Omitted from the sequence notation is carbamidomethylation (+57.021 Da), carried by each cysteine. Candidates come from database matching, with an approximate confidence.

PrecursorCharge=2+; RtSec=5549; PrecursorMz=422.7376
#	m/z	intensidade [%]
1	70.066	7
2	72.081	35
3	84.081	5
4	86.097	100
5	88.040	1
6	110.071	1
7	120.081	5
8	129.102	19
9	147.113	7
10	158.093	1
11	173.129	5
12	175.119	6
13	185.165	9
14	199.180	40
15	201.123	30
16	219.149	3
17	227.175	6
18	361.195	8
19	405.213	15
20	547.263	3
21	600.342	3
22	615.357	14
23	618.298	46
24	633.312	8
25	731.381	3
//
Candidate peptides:
1) IIAGEWR (prob. 95%)
Calculated mass: 843.4603 Da
Precursor mass error: +0.4 ppm
Matched intensity: 56%
Order not fixed by the main ion series: G4-E5
Fragment assignments:
86.10: imm. L/I
618.30: y_5
199.18: a_2
361.20: y_2
227.18: b_2
175.12: y_1
731.38: y_6
547.26: y_4
158.09: y_1-17

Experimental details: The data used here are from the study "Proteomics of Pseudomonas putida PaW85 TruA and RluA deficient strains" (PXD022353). The origin of the sample is Pseudomonas putida KT2440. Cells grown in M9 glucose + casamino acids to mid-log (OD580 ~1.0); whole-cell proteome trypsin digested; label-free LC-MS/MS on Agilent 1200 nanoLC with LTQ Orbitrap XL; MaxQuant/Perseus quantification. Experimental condition: strain: PaW85 (KT2440 isogenic); material: whole cells; genotype: wild type; medium: M9 glucose + casamino acids; time: mid-log phase. The protease used was trypsin. Mass spectrometer used: LTQ Orbitrap XL.